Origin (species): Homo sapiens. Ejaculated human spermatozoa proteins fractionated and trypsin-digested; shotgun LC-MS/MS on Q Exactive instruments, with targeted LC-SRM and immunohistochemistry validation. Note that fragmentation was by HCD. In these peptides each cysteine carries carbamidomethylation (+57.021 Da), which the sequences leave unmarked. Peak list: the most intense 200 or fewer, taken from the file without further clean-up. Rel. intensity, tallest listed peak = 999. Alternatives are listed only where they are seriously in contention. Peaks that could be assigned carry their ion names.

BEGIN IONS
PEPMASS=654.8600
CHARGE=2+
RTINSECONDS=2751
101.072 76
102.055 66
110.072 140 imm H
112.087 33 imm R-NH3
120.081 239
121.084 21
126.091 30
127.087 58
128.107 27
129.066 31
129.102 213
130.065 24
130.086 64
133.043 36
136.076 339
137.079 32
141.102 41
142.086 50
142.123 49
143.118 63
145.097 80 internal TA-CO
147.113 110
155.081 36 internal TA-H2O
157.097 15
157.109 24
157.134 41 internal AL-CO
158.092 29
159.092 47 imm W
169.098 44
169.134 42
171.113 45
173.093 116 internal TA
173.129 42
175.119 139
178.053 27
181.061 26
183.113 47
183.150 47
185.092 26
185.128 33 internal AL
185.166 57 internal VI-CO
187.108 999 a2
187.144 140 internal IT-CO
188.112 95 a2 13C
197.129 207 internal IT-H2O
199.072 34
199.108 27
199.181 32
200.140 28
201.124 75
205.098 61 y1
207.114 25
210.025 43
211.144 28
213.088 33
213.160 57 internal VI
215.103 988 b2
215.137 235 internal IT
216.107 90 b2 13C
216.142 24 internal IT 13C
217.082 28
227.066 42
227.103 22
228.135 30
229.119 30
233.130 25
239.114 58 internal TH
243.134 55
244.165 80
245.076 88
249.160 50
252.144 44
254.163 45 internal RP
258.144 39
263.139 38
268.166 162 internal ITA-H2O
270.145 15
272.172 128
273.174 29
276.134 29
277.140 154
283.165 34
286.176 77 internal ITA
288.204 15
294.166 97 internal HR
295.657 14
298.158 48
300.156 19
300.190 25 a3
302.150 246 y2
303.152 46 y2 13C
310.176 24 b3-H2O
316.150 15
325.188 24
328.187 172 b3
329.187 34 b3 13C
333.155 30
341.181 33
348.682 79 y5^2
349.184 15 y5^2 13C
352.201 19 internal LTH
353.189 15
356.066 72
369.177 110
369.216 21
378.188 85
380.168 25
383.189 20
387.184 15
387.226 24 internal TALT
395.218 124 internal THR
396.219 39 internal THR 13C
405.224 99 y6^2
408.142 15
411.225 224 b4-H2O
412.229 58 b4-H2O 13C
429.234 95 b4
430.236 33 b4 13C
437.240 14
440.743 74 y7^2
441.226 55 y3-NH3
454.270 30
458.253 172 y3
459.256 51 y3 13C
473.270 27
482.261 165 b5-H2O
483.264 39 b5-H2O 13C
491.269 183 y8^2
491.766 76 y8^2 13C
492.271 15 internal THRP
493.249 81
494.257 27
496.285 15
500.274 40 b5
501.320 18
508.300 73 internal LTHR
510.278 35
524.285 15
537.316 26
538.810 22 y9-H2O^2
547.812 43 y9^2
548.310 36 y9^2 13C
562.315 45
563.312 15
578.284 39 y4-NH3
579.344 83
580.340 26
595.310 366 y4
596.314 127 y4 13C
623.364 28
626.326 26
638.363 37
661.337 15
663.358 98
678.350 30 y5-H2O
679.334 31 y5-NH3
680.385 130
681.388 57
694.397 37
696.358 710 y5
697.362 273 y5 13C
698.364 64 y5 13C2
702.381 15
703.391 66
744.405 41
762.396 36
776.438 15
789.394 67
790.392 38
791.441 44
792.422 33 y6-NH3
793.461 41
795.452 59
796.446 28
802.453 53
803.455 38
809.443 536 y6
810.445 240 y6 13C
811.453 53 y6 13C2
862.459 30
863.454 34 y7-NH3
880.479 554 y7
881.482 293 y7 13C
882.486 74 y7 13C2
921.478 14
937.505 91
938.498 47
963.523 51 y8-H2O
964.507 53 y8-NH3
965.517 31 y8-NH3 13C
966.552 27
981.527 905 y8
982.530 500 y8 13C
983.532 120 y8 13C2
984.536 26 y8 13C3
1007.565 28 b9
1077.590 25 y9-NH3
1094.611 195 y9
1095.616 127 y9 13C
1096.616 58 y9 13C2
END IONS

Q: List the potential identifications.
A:
#1 DVITALTHRPW, probability 0.99

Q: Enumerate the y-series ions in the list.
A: y1, y2, y3, y4, y5, y6, y7, y8 and y9.

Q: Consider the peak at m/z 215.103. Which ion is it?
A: The ion b2 accounts for m/z 215.103: the first 2 residues (DV), charge 1+.